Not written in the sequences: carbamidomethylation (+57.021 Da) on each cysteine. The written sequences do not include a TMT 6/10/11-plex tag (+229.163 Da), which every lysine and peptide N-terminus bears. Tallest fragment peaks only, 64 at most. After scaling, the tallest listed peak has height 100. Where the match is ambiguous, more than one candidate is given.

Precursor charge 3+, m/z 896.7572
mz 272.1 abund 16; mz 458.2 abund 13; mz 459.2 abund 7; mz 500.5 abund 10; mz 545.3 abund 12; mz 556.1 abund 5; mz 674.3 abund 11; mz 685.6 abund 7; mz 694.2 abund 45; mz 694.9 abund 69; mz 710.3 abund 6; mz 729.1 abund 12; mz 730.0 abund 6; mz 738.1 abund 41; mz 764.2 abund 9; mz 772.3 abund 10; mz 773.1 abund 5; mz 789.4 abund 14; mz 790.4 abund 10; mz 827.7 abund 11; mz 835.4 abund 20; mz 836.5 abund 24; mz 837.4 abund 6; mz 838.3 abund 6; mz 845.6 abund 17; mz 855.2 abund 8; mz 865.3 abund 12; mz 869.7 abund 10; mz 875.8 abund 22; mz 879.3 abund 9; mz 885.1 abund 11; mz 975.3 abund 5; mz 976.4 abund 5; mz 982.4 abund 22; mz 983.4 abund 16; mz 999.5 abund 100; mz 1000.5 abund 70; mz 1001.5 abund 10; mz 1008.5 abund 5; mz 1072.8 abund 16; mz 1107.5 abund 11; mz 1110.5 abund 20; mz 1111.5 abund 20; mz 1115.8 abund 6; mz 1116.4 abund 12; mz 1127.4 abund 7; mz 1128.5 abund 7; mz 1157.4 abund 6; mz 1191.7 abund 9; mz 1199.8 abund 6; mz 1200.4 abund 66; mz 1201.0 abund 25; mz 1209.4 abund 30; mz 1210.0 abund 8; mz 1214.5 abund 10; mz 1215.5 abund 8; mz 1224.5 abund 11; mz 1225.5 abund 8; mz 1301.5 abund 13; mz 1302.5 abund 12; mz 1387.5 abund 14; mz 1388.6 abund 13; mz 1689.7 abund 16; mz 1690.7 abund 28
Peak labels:
* 272.1 = y2
* 458.2 = y3
* 545.3 = y4
* 674.3 = y5
* 694.2 = b11²⁺
* 729.1 = b12-H2O²⁺
* 738.1 = b12²⁺
* 764.2 = b5
* 772.3 = y6-NH3 or b13-H2O²⁺
* 789.4 = y6
* 835.4 = b6
* 836.5 = b14-H2O²⁺
* 845.6 = b14²⁺
* 885.1 = b15-H2O²⁺
* 982.4 = b7
* 983.4 = b7+i
* 999.5 = y8
* 1000.5 = y8+i
* 1072.8 = b18²⁺
* 1107.5 = b19-H2O²⁺ or b19-NH3²⁺
* 1110.5 = b9
* 1116.4 = b19²⁺
* 1127.4 = y9
* 1209.4 = b20²⁺
* 1214.5 = y10
* 1215.5 = y10+i
* 1224.5 = b10
* 1225.5 = b10+i
* 1301.5 = y11
* 1302.5 = y11+i
* 1387.5 = b11
* 1388.6 = b11+i
* 1689.7 = b14 or y15-NH3
Candidate sequences:
1. QFDGSAFGANYSSQPLDESWPR | 99%
Chemical formula: C117[13C]4H171N30[15N]O39
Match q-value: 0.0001
Taxon: Homo sapiens
Neutral mass: 2687.250 Da
Residues the ladder does not order: Q1-S5, G8-A9, P15-L16, P21-R22

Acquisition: Sample organism: Homo sapiens. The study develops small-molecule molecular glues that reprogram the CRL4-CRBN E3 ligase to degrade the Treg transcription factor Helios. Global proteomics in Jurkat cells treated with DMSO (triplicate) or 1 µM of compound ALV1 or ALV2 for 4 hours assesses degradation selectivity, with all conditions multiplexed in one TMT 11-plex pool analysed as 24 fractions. Conditions of this sample: run type: fraction series; strain: Jurkat; material: cells; health: T-cell acute lymphoblastic leukemia cell line; time: 4 hours; tmt channels: vehicle (DMSO) x3, ALV1 1 µM, ALV2 1 µM; fraction: 6. The protein sample was treated with trypsin for digestion. Fragmentation was carried out by CID, with Orbitrap Fusion Lumos as the instrument. Fragment m/z values are accurate only to about 0.5.